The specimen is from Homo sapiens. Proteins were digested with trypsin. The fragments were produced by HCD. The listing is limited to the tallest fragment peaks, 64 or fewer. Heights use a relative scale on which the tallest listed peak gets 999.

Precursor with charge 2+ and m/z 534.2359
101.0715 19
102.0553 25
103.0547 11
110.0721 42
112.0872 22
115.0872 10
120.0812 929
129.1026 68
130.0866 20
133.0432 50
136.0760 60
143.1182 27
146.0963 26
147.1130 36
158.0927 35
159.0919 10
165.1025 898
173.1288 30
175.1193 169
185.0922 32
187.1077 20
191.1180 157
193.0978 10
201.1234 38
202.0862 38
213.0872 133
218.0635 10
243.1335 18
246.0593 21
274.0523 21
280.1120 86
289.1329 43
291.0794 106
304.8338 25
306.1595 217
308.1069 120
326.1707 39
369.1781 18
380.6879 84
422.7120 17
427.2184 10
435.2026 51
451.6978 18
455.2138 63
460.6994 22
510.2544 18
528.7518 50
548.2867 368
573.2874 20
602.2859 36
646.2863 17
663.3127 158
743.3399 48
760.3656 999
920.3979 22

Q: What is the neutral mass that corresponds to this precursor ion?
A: Take the m/z, subtract 1.00728, multiply what remains by 2, and you get 1066.457 Da.

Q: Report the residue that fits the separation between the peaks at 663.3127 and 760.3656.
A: They sit 97.0529 apart, and that matches proline (P) (residue mass 97.0528).

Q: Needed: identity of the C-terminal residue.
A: That is arginine (R).

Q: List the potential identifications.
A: FC[Carbamidomethyl]PDIEMR (confidence 99%)

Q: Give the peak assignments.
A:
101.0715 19 unknown
102.0553 25 imm(E)
103.0547 11 unknown
110.0721 42 unknown
112.0872 22 imm(R-17)
115.0872 10 unknown
120.0812 929 imm(F)
129.1026 68 unknown
130.0866 20 unknown
133.0432 50 imm(C(cam))
136.0760 60 unknown
143.1182 27 unknown
146.0963 26 unknown
147.1130 36 unknown
158.0927 35 y1-17
159.0919 10 unknown
165.1025 898 unknown
173.1288 30 unknown
175.1193 169 y1
185.0922 32 internal PD-28
187.1077 20 unknown
191.1180 157 unknown
193.0978 10 unknown
201.1234 38 unknown
202.0862 38 unknown
213.0872 133 internal PD
218.0635 10 unknown
243.1335 18 internal IE
246.0593 21 unknown
274.0523 21 unknown
280.1120 86 a2
289.1329 43 y2-17
291.0794 106 unknown
304.8338 25 unknown
306.1595 217 y2
308.1069 120 b2
326.1707 39 internal PDI
369.1781 18 unknown
380.6879 84 y6^2
422.7120 17 unknown
427.2184 10 unknown
435.2026 51 y3
451.6978 18 y7-18^2
455.2138 63 internal PDIE
460.6994 22 y7^2
510.2544 18 unknown
528.7518 50 unknown
548.2867 368 y4
573.2874 20 unknown
602.2859 36 unknown
646.2863 17 y5-17
663.3127 158 y5
743.3399 48 y6-17
760.3656 999 y6
920.3979 22 y7

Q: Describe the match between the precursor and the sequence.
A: Computed m/z 534.2361, giving -0.3 ppm error.